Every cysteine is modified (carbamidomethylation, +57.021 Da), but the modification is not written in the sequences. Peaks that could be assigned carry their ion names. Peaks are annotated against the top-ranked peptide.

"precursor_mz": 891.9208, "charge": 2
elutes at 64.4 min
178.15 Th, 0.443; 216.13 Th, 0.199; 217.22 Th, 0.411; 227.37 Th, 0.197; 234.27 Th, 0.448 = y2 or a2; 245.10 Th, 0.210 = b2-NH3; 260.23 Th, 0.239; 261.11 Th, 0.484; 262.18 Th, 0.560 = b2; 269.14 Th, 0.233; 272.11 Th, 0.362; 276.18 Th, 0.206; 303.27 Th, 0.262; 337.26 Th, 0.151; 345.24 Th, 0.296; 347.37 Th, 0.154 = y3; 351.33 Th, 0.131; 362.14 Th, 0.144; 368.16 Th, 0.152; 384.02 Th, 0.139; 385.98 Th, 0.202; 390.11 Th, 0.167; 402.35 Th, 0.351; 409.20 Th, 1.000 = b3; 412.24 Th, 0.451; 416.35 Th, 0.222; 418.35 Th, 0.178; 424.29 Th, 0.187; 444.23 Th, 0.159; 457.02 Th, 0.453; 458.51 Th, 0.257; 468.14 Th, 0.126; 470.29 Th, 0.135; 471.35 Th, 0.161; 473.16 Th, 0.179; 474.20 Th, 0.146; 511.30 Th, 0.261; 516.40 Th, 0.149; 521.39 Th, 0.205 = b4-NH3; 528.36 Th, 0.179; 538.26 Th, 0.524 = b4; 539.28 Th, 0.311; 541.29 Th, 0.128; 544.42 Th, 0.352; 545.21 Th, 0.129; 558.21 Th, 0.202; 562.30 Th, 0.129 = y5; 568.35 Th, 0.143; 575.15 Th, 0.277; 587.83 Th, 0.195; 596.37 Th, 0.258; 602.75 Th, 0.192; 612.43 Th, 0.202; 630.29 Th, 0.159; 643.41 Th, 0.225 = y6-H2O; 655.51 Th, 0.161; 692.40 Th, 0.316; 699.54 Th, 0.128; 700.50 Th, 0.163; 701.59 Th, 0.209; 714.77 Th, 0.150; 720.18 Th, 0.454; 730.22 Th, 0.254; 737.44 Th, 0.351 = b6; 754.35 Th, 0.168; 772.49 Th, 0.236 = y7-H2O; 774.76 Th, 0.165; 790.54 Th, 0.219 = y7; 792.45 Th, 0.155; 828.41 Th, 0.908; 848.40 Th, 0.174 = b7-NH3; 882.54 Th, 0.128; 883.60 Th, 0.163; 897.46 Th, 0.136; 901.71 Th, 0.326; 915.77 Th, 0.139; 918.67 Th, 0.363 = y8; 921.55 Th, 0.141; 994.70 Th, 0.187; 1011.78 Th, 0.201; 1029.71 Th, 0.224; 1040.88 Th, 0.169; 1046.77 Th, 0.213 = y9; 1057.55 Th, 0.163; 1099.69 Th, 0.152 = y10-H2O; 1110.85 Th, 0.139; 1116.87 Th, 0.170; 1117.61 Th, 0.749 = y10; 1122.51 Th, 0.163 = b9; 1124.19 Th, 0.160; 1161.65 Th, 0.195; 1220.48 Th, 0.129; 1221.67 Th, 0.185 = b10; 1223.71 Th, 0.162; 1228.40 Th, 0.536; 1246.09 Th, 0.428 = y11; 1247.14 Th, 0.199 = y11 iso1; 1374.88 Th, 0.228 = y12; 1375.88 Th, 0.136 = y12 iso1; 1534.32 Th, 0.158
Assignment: M[+15.9949]NFEQAQQEVNTLSK
Est. probability: 0.99
Modifications: oxidation on M1 | Chemical formula: C74H119N21O28S | Theoretical neutral mass: 1781.8254 Da | Bonds covered: 10 of 14 | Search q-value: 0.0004 | Protein's organism: Deinococcus radiodurans | Neutral mass: 1781.827 Da

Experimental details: Protease used: trypsin. The spectra were recorded with HCD fragmentation. Low-resolution MS/MS; allow 0.5 m/z on fragment masses.